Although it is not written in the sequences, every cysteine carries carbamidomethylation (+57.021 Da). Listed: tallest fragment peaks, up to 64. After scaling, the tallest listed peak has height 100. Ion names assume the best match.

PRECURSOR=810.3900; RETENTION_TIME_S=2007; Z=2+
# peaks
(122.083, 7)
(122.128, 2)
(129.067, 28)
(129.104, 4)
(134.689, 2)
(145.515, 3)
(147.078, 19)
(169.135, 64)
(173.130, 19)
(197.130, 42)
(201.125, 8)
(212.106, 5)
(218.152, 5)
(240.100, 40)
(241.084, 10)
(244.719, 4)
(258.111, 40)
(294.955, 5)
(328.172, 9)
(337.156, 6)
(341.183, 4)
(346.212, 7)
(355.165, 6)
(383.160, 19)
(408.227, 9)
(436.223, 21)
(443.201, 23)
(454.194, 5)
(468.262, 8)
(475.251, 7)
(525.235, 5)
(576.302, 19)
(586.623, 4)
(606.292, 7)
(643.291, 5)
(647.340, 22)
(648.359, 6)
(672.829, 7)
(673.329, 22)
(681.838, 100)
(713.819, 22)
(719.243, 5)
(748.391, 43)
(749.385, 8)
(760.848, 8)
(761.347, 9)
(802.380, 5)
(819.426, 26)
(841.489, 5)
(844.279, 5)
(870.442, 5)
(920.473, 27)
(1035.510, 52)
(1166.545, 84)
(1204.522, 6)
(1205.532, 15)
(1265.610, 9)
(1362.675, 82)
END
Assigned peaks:
218.152,y2 +AK
346.212,y3 +Q
475.251,y4 +E
576.302,y5 +T
647.340,y6 +A
748.391,y7 +T
819.426,y8 +A
920.473,y9 +T
1035.510,y10 +D
1166.545,y11 +M
1265.610,y12 +V
1362.675,y13 +P
681.838,y13^2
258.111,b2 +EQ
355.165,b3 +P
129.104,y1-H2O
201.125,y2-NH3
672.829,y13-H2O^2
673.329,y13-NH3^2
240.100,b2-H2O
241.084,b2-NH3
337.156,b3-H2O
436.223,b4-H2O
169.135,internal-PV-CO
197.130,internal-PV
328.172,internal-PVM
443.201,internal-PVMD
Rank 1: EQPVMDTATATEQAK 0.99
Mods: none | Calculated mass: 1618.7509 Da | Residues the ladder does not order: E1-Q2, A14-K15

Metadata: The sample was sourced from Homo sapiens. Fragmentation technique: HCD.